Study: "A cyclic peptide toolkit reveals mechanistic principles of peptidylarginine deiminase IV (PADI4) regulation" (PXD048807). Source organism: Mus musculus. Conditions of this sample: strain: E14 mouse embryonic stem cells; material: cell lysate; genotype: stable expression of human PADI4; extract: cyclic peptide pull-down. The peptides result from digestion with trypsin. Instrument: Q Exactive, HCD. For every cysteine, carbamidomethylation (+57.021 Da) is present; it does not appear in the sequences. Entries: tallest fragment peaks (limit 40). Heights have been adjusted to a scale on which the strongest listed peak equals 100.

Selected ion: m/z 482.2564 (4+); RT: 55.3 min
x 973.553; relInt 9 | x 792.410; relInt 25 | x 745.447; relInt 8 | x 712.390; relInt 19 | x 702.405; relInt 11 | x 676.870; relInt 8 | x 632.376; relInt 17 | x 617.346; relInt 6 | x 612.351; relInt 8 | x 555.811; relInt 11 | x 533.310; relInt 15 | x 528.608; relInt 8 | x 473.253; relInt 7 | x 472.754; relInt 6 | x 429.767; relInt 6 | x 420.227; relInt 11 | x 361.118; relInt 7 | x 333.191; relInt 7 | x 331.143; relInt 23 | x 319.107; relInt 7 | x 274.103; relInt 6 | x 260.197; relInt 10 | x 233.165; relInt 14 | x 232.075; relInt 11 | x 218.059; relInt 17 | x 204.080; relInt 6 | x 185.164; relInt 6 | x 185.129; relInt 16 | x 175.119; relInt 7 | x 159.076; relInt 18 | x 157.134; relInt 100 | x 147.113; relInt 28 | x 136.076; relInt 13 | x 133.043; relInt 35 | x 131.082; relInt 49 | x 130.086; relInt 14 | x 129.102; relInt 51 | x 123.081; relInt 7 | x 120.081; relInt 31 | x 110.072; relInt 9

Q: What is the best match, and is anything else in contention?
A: AISACAELHDLKEEVLK
Confidence in the match: very high

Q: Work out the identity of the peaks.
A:
y1: 147.113
y2: 260.197
y5: 617.346
y6: 745.447
y7^2: 429.767
y8: 973.553
y9^2: 555.811
y10^2: 612.351
y11^2: 676.870
y12^2: 712.390
y13^2: 792.410
y13^3: 528.608
b2: 185.129
y1-H2O: 129.102
y1-NH3: 130.086
a2: 157.134
internal SA-CO: 131.082
internal SA: 159.076
internal AC-CO: 204.080
internal AC: 232.075
internal SAC: 319.107
internal CAE: 361.118
immonium H: 110.072
immonium C(cam): 133.043

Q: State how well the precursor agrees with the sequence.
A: The mass error is +1.9 ppm, as the calculated m/z is 482.2555.